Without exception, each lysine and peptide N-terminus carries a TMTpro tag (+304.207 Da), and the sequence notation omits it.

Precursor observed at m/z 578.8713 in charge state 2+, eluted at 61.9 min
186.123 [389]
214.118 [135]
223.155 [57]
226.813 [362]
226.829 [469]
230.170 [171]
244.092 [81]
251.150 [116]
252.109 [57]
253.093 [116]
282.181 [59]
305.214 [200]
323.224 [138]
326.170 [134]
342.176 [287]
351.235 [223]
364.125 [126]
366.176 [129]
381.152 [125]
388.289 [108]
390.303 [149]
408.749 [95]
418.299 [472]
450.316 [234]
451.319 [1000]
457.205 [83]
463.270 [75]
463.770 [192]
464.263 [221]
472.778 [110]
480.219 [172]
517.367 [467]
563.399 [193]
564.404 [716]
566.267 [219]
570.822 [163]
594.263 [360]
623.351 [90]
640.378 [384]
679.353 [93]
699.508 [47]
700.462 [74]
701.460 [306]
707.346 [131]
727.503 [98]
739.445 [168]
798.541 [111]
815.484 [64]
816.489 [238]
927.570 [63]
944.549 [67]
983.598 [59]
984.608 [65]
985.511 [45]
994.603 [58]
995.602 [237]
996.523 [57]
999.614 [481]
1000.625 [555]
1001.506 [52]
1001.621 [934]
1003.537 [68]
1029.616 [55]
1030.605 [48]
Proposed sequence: LVPIAPSR (confidence 95%)
Formula: C47[13C]7H94N12[15N]2O13; Theoretical neutral mass: 1155.7300 Da; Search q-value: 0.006; Precursor neutral mass: 1155.728 Da; Stretches of unproven order: P3-I4, P6-R8
Interpreted peaks:
m/z 418.299: b1
m/z 517.367: b2
m/z 640.378: y6
m/z 342.176: y3-NH3
m/z 305.214: cleaved tag
m/z 739.445: y7
m/z 390.303: a1
m/z 798.541: b5
m/z 727.503: b4
m/z 623.351: y6-NH3
m/z 699.508: a4

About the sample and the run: Digestion of the proteins employed trypsin. Spectra from Orbitrap Fusion Lumos.